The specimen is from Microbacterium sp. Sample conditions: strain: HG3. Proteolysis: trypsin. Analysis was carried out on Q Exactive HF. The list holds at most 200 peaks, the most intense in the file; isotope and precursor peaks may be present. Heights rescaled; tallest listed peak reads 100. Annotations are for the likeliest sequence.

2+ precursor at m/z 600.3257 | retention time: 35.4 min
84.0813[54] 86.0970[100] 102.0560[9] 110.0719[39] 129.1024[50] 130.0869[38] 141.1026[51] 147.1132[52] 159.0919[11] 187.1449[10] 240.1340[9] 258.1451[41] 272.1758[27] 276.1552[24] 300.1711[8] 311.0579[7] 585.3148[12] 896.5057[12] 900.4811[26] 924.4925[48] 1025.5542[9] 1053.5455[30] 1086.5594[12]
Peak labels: 84.0813 is K-NH3 immonium; 86.0970 is L/I immonium; 102.0560 is E immonium; 129.1024 is y1-H2O; 130.0869 is y1-NH3; 147.1132 is y1; 159.0919 is W immonium; 258.1451 is y2-H2O; 272.1758 is a2; 276.1552 is y2; 300.1711 is b2; 585.3148 is b4; 896.5057 is a7; 900.4811 is y7; 924.4925 is b7; 1053.5455 is b8; 1086.5594 is y8
Sequence: LWERLPEEK, 99%
Mods: none
Mass error: +1.9 ppm
Backbone bonds with an ion: 5 of 8
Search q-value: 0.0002
Protein: FHA domain-containing protein (MLI01_16200, A0A4Y4B4H0)
Location: 34-42